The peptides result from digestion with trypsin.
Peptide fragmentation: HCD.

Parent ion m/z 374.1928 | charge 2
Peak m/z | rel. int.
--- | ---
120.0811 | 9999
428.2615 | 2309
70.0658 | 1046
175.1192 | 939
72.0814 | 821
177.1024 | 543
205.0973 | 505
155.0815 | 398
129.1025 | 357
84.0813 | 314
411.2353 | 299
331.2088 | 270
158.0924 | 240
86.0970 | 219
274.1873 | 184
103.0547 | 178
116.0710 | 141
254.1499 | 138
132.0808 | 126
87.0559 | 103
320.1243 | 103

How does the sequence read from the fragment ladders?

Precursor record: m/z 374.1928 | charge 2+ | neutral mass 746.371 Da.

y ladder from the C-terminus, baseline water + proton = 19.018:
y1 175.1192: +156.1014 = R
y2 274.1873: +99.0681 = V
y3 331.2088: +57.0215 = G
y4 428.2615: +97.0527 = P
Going from the last y ion to the whole peptide (MH+): 319.12 = residues not identified by this step

b ions, from the N-terminus, starting at a proton (1.007):
b2 205.0973: +204.0900 = perhaps F + G (order unknown)
b3 320.1243: +115.0270 = D

From these steps alone: <gap 204.0900>DPGVR.

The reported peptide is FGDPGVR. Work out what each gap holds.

The gap of 204.0900 is FG, calculated 204.090.
The peptide's calculated mass is 746.371 Da.

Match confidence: 99%
Assignments: 175.1192 y1, 274.1873 y2, 331.2088 y3, 428.2615 y4, 205.0973 b2, 320.1243 b3, 158.0924 y1-NH3, 411.2353 y4-NH3, 177.1024 a2, 155.0815 int PG, 254.1499 int PGV, 70.0658 imm P, 72.0814 imm V, 120.0811 imm F